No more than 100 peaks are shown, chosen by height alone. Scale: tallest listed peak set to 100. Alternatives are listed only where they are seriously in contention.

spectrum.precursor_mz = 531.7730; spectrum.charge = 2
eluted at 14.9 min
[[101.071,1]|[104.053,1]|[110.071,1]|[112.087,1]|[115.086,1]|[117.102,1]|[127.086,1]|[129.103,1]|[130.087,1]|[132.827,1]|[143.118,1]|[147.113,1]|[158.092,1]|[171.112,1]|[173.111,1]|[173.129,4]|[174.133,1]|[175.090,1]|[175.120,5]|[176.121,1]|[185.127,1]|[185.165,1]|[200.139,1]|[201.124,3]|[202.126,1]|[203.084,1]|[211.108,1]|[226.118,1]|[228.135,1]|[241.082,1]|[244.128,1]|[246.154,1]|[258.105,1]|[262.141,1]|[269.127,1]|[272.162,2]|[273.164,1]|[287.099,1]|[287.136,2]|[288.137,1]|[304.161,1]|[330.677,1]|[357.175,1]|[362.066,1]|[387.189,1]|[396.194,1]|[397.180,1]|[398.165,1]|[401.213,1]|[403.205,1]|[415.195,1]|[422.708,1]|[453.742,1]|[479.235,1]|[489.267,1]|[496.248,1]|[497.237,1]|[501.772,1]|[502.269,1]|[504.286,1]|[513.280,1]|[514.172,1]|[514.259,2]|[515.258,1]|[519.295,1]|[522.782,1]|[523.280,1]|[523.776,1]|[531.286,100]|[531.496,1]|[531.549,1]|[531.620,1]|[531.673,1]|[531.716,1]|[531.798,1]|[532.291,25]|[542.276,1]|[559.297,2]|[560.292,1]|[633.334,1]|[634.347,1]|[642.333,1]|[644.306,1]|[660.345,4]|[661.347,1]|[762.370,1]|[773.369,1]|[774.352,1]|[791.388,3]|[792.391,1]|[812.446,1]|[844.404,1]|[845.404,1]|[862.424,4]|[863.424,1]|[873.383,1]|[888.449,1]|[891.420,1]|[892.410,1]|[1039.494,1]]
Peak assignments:
* 175.12 = y1 +R
* 559.30 = y5
* 330.68 = y6 2+ +T
* 791.39 = y7 +M
* 396.19 = y7 2+
* 862.42 = y8 +A
* 201.12 = b2 +SL
* 272.16 = b3 +A
* 403.21 = b4 +M
* 660.35 = b7 +TGV
* 158.09 = y1-NH3
* 542.28 = y5-NH3
* 773.37 = y7-H2O
* 387.19 = y7-H2O 2+
* 422.71 = y8-H2O 2+
* 642.33 = b7-H2O
* 173.13 = a2
* 175.09 = internal AM-CO
* 203.08 = internal AM
* 104.05 = Imm-M
* 112.09 = Imm-R-NH3
* 174.13 = a2 isotope
* 176.12 = y1 isotope
* 202.13 = b2 isotope
* 273.16 = b3 isotope
* 661.35 = b7 isotope
* 792.39 = y7 isotope
* 863.42 = y8 isotope
Interpretation: SLAMTGVNNR - 0.99
Modified residues: none
Formula: C42H75N15O15S
Calculated monoisotopic mass: 1061.5288 Da
Error: +2.5 ppm
Residues the ladder does not order: S1-L2, G6-V7

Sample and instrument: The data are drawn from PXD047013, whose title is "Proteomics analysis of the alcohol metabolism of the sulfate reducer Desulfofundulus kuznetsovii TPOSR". The biological material was derived from Desulfofundulus sp. TPOSR. Recorded for this sample: strain: TPOSR (DSM 110707); genome: GCF_011393055.1; material: cells; treatment: lactate (20 mM) as electron donor; time: mid-exponential phase. The digesting enzyme was trypsin. Instrument = Orbitrap Exploris 480; fragmentation = HCD.